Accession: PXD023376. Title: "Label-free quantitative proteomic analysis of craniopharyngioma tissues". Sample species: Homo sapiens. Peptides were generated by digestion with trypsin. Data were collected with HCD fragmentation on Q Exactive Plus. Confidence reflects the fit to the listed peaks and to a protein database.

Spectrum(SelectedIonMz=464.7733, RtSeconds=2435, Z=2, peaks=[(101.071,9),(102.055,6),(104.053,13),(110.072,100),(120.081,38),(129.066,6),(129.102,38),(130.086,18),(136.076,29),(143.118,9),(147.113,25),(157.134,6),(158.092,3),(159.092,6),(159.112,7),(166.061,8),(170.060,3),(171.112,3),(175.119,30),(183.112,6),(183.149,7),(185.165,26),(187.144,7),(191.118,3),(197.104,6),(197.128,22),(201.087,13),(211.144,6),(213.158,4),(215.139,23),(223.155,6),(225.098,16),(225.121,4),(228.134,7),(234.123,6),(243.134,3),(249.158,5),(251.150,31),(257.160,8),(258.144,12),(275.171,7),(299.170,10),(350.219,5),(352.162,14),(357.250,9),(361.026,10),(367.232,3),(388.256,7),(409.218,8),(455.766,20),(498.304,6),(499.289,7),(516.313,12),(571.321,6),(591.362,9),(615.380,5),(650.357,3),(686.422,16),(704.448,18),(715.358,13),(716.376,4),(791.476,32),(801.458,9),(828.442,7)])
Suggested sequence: HSLAFVVR [fairly high]
Monoisotopic mass: 927.5290 Da; Precursor mass error: +3.2 ppm; Explained intensity: 35%; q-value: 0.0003; Source protein: Ribosomal protein uL30-like (RPL7L1, Q6DKI1); Protein positions: 94-101; Organism: Homo sapiens
Ions assigned:
y1: 175.119
y5: 591.362
y6: 704.448
y7: 791.476
b2: 225.098
b4: 409.218
y1-17: 158.092
y2-17: 257.160
a2: 197.104
precursor-18^2+: 455.766
immonium H: 110.072
immonium F: 120.081
Another precursor seems to contribute: ELAVQIQK, 2+, precursor 464.78. Ions: y1 147.113, b2 243.134, y2 275.171, y3 388.256, y4 516.313, y5 615.380, y6 686.422